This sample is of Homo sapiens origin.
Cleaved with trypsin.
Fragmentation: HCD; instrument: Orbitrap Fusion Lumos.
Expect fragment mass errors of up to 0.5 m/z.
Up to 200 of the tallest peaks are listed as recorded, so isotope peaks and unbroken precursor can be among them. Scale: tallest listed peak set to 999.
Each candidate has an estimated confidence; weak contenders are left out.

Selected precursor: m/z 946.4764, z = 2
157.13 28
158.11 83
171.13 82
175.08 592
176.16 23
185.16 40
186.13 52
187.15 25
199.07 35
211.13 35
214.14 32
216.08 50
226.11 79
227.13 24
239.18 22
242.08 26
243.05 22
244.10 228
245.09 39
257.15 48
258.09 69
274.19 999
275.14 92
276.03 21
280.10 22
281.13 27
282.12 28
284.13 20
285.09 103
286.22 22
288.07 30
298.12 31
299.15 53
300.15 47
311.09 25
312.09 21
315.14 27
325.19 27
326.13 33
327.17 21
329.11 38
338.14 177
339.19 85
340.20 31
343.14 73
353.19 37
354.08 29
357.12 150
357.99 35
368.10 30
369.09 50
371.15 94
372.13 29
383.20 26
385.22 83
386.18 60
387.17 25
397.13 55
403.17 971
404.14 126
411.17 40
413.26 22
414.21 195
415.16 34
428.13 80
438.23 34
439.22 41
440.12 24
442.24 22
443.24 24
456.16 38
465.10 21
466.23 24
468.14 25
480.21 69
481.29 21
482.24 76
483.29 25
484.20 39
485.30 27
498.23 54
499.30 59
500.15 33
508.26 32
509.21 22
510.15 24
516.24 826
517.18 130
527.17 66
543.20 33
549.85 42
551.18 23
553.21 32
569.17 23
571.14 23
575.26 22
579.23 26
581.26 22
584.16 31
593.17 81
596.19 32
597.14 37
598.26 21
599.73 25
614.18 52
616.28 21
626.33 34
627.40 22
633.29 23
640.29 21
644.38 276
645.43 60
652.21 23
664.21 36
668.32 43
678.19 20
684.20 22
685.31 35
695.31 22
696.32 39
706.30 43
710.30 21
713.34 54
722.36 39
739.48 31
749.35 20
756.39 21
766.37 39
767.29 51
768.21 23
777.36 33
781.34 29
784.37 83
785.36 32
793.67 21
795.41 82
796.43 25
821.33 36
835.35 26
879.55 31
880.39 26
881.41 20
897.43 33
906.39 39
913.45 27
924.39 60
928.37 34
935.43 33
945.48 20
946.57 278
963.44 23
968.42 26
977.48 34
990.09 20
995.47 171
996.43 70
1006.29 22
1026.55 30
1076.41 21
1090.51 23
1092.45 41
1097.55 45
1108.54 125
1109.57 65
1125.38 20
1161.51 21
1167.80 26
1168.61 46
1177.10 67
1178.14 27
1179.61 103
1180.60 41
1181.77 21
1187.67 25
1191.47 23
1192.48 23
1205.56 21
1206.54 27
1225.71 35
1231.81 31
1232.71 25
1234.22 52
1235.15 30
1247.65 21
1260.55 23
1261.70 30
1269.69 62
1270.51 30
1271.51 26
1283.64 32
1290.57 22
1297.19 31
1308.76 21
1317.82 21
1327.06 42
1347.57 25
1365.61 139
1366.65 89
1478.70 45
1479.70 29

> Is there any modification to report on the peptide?
Yes, the peptide bears trioxidation on C12.

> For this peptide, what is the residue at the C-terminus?
Arginine (R).

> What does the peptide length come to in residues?
17 residues.

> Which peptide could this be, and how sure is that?
AVNELGEALAEC[Trioxidation]KLEVR - 90%

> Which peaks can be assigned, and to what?
175.08,y1
274.19,y2
403.17,y3
516.24,y4
644.38,y5
795.41,y6
924.39,y7
995.47,y8
1108.54,y9
1179.61,y10
1365.61,y12
1478.70,y13
171.13,b2
285.09,b3
414.21,b4
527.17,b5
713.34,b7
784.37,b8
897.43,b9
968.42,b10
1097.55,b11
157.13,y1-H2O
158.11,y1-NH3
385.22,y3-H2O
777.36,y6-H2O
906.39,y7-H2O
977.48,y8-H2O
1090.51,y9-H2O
1290.57,y11-H2O
397.13,b4-NH3
695.31,b7-H2O
696.32,b7-NH3
766.37,b8-H2O
767.29,b8-NH3
685.31,a7
404.14,y3 13C
415.16,b4 13C
517.18,y4 13C
645.43,y5 13C
768.21,b8-NH3 13C
785.36,b8 13C
796.43,y6 13C
996.43,y8 13C
1109.57,y9 13C
1180.60,y10 13C
1366.65,y12 13C
1479.70,y13 13C

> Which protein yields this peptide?
Myosin-binding protein C, fast-type (MYBPC2, Q14324), residues 1122 to 1138.

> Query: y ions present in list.
y1, y2, y3, y4, y5, y6, y7, y8, y9, y10, y12 and y13.

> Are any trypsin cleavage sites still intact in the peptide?
The enzyme failed to cut after K13, giving a count of 1.